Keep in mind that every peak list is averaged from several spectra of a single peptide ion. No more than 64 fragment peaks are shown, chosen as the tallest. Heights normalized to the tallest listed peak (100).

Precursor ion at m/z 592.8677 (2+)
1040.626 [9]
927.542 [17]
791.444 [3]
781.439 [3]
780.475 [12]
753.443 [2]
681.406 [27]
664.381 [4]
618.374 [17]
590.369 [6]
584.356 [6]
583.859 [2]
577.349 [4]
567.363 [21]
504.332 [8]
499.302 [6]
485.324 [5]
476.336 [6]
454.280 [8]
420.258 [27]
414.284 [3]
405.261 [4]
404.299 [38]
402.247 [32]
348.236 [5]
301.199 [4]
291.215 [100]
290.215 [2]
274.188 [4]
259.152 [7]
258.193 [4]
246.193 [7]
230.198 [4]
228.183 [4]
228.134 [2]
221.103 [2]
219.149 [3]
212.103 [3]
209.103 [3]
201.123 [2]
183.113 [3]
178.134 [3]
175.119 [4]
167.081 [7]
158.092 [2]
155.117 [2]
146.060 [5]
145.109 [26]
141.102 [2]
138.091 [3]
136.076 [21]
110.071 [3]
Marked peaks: y1 (291.22), y2 (404.30), y3 (567.36), y4 (681.41), y5 (780.48), y6 (927.54), b1 (258.19), b2 (405.26), b3 (504.33), b4 (618.37), b5 (781.44), y1-NH3 (274.19), y4-NH3 (664.38), a1 (230.20), a3 (476.34), a5 (753.44), precursor-H2O²⁺ (583.86), precursor-NH3²⁺ (584.36), imm. Y (136.08), tag ion (145.11)
Likeliest peptide: [iTRAQ4plex]-IFVNYIK[iTRAQ4plex], probability 99%
Mods: an iTRAQ 4-plex tag on the N-terminus and an iTRAQ 4-plex tag on K7
Formula: C53[13C]6H93N11[15N]2O12
Theoretical neutral mass: 1183.7209 Da
Explained intensity: 65%
Order taken from the database: none

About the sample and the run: Species of origin: Plasmodium falciparum. Note that fragmentation was by HCD.